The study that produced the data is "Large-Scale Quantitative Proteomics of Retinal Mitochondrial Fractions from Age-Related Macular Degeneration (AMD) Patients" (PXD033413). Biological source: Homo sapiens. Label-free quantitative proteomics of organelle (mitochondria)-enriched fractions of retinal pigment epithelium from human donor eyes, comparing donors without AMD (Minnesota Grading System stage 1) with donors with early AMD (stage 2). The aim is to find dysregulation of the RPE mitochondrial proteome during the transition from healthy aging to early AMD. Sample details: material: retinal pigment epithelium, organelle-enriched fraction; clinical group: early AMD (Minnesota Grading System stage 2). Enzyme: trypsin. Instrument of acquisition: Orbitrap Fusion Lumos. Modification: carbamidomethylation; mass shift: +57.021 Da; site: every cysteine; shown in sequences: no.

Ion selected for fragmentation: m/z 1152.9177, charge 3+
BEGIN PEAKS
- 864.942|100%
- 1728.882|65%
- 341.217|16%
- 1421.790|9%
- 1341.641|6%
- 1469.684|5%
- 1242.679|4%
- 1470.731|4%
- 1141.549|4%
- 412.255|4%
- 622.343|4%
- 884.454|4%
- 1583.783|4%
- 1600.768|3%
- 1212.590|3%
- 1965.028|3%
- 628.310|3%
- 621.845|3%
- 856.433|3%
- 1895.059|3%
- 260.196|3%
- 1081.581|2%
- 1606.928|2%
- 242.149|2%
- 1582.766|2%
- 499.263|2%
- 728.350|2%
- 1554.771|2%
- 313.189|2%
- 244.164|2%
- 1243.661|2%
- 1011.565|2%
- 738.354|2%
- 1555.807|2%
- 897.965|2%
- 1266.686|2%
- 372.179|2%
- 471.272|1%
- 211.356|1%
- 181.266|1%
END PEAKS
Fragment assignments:
1728.882	b(15)
864.942	b(15) 2+
856.433	b(15)-NH3 2+
1582.766	b(27)-H2O 2+
Best hit: MNVRMFSLM[Oxidation]VGIFSVLNTTQFFIFDLNQK - very low, 15%; else M[Oxidation]NVRMFSLMVGIFSVLNTTQFFIFDLNQK - very low, 10%; else MNVRM[Oxidation]FSLMVGIFSVLNTTQFFIFDLNQK - very low, 10%
Apparently also in the isolation window: AAVAWEAGKPLSIEEIEVAPPK, charge 2, m/z 1153.12; its peaks: b(3) 242.149, y(2) 244.164, b(4) 313.189, y(3) 341.217, y(4) 412.255, b(5) 499.263, b(6) 628.310, y(13) 1421.790, b(19) 1965.028